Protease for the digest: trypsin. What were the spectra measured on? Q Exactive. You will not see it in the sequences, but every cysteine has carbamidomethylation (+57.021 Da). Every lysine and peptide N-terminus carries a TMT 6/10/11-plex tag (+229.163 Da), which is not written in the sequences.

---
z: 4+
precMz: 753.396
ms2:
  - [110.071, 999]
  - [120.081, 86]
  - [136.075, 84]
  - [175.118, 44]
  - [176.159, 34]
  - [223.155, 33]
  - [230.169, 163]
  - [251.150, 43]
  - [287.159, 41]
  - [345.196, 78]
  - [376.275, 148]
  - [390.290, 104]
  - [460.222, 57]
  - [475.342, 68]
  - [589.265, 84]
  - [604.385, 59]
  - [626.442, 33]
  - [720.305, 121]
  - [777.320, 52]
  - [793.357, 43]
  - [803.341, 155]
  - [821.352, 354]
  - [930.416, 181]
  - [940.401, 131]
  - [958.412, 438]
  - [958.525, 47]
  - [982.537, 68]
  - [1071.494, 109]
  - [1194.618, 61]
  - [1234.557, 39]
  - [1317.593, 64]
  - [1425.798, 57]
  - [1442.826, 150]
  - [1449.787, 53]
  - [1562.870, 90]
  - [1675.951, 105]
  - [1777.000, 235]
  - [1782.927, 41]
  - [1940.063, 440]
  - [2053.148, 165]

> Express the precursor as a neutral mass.
3009.555 Da = 4 × (m/z − 1.00728).

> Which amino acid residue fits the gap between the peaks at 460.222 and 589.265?
Gap 129.043: glutamate (E), residue mass 129.043.

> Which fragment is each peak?
| m/z | ion |
|---|---|
| 110.071 | immonium H |
| 136.075 | immonium Y |
| 223.155 | internal-HL-CO |
| 230.169 | cleaved tag |
| 251.150 | internal-HL |
| 345.196 | b1 |
| 376.275 | y1 |
| 460.222 | b2 |
| 475.342 | y2 |
| 589.265 | b3 |
| 604.385 | y3 |
| 720.305 | b4 |
| 793.357 | a5 |
| 803.341 | b5-H2O |
| 821.352 | b5 |
| 930.416 | a6 |
| 940.401 | b6-H2O |
| 958.412 | b6 |
| 982.537 | y6 |
| 1071.494 | b7 |
| 1194.618 | y8 |
| 1234.557 | b8 |
| 1317.593 | b9-H2O |
| 1449.787 | y10 |
| 1562.870 | y11 |
| 1675.951 | y12 |
| 1777.000 | y13 |
| 1940.063 | y14 |
| 2053.148 | y15 |

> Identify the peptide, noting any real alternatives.
DDEMTHLYTLIVRPDNTYEVK 99%

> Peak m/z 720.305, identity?
m/z 720.305 is due to b4, that is, the first 4 residues (DDEM), charge 1+.

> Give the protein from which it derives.
Calreticulin (NEMVEDRAFT_v1g61368, A7RK57), residues 136 to 156.

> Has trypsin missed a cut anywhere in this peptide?
Missed sites: 0.

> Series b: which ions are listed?
b1, b2, b3, b4, b5, b6, b7 and b8.